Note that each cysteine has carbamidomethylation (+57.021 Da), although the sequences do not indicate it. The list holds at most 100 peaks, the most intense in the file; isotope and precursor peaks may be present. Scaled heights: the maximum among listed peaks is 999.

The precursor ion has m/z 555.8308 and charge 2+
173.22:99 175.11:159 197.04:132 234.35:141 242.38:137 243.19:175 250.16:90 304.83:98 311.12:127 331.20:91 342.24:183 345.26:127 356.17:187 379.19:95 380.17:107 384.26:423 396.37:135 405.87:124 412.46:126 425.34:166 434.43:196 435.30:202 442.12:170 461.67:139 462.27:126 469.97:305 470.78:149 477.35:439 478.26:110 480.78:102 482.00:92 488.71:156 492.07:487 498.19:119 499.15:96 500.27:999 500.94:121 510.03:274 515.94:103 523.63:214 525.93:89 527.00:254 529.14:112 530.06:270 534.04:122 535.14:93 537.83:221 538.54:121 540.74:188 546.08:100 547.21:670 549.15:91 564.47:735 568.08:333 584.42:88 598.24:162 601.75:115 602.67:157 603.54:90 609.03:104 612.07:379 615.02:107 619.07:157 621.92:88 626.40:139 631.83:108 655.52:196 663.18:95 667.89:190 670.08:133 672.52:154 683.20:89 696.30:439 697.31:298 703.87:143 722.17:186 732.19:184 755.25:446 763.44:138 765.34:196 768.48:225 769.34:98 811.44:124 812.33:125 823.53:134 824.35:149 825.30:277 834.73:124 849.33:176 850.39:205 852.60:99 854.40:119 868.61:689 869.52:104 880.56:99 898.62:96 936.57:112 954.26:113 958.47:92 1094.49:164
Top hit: NQLK[+6.0201]ELPEK[+6.0201]
Certainty: very strong
Precursor mass error: -1.2 ppm | Share of listed intensity explained: 14% | Bond coverage: 5 of 8 | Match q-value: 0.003 | Protein match: Decorin (Dcn, P28654) | Residues: 134-142 | Organism: Mus musculus | Measured neutral mass: 1109.647 Da | Residues whose order the peaks leave open: N1-Q2, K4-E5, P7-E8
Assignments: b_3+ at 356.17, y_3+ at 379.19, y_4+ at 492.07, b_5+ at 619.07, b_6+ at 732.19, y_6+ at 755.25, b_7-NH3+ at 812.33, y_7+ at 868.61, y_7+ iso1 at 869.52, b_8+ at 958.47

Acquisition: The analysed material came from Mus musculus. Sample details: treatment: pulsed SILAC heavy lysine diet. Cleavage enzyme: trypsin. The technique used to fragment the peptides was CID. The fragment scans are low resolution (about ±0.5 m/z).